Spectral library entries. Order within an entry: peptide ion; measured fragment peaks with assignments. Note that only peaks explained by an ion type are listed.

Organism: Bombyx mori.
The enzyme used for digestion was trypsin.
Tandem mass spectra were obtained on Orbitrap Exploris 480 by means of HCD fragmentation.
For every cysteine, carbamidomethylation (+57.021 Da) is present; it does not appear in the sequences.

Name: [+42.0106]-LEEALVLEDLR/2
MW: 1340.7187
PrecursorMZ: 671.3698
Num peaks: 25
175.120 34 y1
185.167 12 int. LV-CO
201.089 9 int. EA
213.161 9 int. LV
241.083 9 int. EE-H2O
257.151 75 a2
259.095 9 int. EE
267.135 22 b2-H2O
285.146 83 b2
288.205 100 y2
330.133 9 int. EEA
386.203 8 y3-NH3
396.180 9 b3-H2O
403.233 12 y3
414.189 81 b3
485.227 61 b4
532.278 19 y4
598.313 13 b5
645.362 67 y5
744.430 91 y6
857.517 67 y7
928.555 68 y8
1039.586 9 y9-H2O
1057.597 91 y9
1186.645 27 y10
Match confidence: 0.85